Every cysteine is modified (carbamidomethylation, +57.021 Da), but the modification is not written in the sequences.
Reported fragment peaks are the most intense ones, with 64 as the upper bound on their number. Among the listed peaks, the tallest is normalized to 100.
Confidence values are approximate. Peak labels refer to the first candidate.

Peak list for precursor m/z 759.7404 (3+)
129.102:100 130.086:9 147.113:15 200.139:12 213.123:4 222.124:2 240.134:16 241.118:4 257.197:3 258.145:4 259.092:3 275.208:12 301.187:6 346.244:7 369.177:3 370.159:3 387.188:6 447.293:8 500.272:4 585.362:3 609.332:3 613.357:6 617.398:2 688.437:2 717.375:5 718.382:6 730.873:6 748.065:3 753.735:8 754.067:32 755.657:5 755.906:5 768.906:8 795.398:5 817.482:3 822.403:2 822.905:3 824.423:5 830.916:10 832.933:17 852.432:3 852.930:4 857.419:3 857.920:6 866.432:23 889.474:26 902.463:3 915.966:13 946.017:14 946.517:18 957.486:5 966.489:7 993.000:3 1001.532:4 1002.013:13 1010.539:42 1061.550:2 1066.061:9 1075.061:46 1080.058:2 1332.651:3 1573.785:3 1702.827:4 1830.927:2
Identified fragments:
mz,ion
129.102,y1-18
130.086,y1-17
147.113,y1
200.139,int AK
240.134,b2-18
241.118,b2-17
257.197,y2-18
258.145,b2
259.092,int EE
275.208,y2
301.187,int TAK
346.244,y3
369.177,b3-18
370.159,b3-17
387.188,b3
447.293,y4
500.272,b4
585.362,a5
609.332,y11^2
613.357,b5
617.398,y6
688.437,y7
718.382,y13^2
730.873,b12^2
753.735,precursor-18^3
754.067,precursor-17^3
768.906,y14^2
795.398,b13^2
817.482,y8
822.403,b14-17^2
822.905,b14-17^2 iso1
824.423,y15-17^2
830.916,b14^2
832.933,y15^2
857.419,b15-18^2
857.920,b15-17^2
866.432,b15^2
889.474,y16^2
915.966,b16^2
946.017,y17^2
946.517,y17^2 iso1
957.486,b17-18^2
966.489,b17^2
993.000,b18-18^2
1001.532,y18-18^2
1002.013,b18^2
1010.539,y18^2
1061.550,y10
1066.061,b19^2
1075.061,y19^2
1830.927,b16
Putative IDs:
  KEELLQTFAREDEAAVTAKK: 99%
PTMs: none | Chemical formula: C99H165N27O34 | Share of listed intensity explained: 92% | Bonds covered: 17 of 19 | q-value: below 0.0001 | Protein: Ribosomal protein L19 (LOC113496638, A0A7E5VTX2) | Protein's organism: Trichoplusia ni | Measured neutral mass: 2276.199 Da

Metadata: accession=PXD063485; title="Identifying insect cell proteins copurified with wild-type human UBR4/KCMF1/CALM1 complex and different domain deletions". The sample was obtained from Trichoplusia ni. Recorded for this sample: strain: High Five cells; material: purified recombinant human UBR4/KCMF1/CALM1 complex with copurified insect proteins; extract: HisTrap affinity and size-exclusion purification. Proteolytic enzyme: trypsin. Instrument and fragmentation method: Orbitrap Exploris 480, HCD.